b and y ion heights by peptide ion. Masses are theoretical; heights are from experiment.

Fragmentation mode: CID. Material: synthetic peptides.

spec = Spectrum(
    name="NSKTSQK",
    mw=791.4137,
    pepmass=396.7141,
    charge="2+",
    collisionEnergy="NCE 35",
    mz_values=[147.113, 202.082, 296.177, 339.693, 362.203, 431.225, 463.251, 518.257, 591.346, 646.315, 678.378],
    intensity_values=[250, 250, 250, 916, 416, 83, 999, 83, 749, 333, 250],
    ion=["y1", "b2", "y5^2", "y6^2", "y3", "b4", "y4", "b5", "y5", "b6", "y6"]
)

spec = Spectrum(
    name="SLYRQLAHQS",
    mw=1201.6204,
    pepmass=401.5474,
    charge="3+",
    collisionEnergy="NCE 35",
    mz_values=[201.123, 381.219, 420.228, 442.204, 485.267, 501.759, 549.296, 558.301],
    intensity_values=[90, 30, 20, 40, 10, 999, 20, 10],
    ion=["b2", "b6^2", "y7^2", "y4", "b8^2", "y8^2", "b9^2", "y9^2"]
)

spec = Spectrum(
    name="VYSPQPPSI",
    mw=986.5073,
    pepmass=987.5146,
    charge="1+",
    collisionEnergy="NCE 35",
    mz_values=[316.187, 413.239, 541.298, 575.282, 638.351, 672.335, 725.383, 856.420],
    intensity_values=[40, 999, 20, 30, 509, 40, 320, 140],
    ion=["y3", "y4", "y5", "b5", "y6", "b6", "y7", "b8"]
)

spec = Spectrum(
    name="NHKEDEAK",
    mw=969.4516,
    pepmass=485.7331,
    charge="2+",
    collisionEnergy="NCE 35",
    mz_values=[147.113, 218.150, 252.109, 347.193, 380.204, 412.680, 428.712, 462.219, 509.247, 591.262, 624.274, 719.357, 753.316, 824.353, 856.416],
    intensity_values=[60, 699, 689, 410, 60, 20, 549, 110, 60, 380, 340, 999, 789, 170, 20],
    ion=["y1", "y2", "b2", "y3", "b3", "b7^2", "y7^2", "y4", "b4", "y5", "b5", "y6", "b6", "b7", "y7"]
)

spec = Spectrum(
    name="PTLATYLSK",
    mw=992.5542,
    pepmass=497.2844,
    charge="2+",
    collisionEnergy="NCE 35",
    mz_values=[199.108, 234.145, 312.192, 347.229, 383.229, 448.758, 484.277, 510.292, 611.340, 647.340, 682.377, 760.424, 795.461, 847.456, 896.509],
    intensity_values=[190, 50, 50, 30, 80, 10, 20, 70, 230, 20, 529, 30, 999, 30, 340],
    ion=["b2", "y2", "b3", "y3", "b4", "y8^2", "b5", "y4", "y5", "b6", "y6", "b7", "y7", "b8", "y8"]
)

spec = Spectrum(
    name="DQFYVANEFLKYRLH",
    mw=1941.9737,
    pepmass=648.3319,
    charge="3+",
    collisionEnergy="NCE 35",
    mz_values=[244.093, 391.161, 488.790, 554.225, 588.325, 610.333, 695.385, 716.420, 776.917, 850.451, 894.459],
    intensity_values=[90, 70, 10, 40, 20, 30, 360, 10, 619, 999, 40],
    ion=["b2", "b3", "y7^2", "b4", "y4", "y9^2", "y11^2", "y5", "y12^2", "y13^2", "b14^2"]
)